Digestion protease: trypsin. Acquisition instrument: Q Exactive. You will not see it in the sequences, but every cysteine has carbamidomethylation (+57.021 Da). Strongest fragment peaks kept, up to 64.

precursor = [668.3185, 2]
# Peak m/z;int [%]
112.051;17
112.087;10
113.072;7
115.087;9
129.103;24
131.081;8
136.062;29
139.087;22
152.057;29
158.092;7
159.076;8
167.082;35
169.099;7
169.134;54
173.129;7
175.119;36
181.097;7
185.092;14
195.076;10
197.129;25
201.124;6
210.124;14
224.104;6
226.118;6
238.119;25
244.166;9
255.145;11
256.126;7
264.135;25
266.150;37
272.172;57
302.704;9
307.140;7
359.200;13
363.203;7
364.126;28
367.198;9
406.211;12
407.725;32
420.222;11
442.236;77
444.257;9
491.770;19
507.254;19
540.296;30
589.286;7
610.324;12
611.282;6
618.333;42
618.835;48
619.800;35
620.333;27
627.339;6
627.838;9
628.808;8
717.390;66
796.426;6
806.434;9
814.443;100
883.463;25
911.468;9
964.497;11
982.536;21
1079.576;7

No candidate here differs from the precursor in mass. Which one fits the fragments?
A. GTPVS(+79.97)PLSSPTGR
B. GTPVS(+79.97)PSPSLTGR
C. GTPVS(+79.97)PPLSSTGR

Select C (GTPVS(+79.97)PPLSSTGR).

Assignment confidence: almost certain, 99%
Peak annotations:
Imm-R-NH3 112.087
a2 131.081
y1-NH3 158.092
b2 159.076
internal PV-CO 169.134
internal LS-CO 173.129
y1 175.119
internal PV 197.129
internal LS 201.124
b3-H2O 238.119
b3 256.126
y7++ 359.200
internal PVS(+79.97) 364.126
y8++ 407.725
y4 420.222
y9-H3PO4++ 442.236
y10-H3PO4++ 491.770
y5 507.254
y11-H3PO4++ 540.296
y11++ 589.286
b7-H3PO4 618.333
y6 620.333
y7 717.390
y8-H2O 796.426
y8 814.443
y9-H3PO4 883.463
y10-H3PO4 982.536
y11-H3PO4 1079.576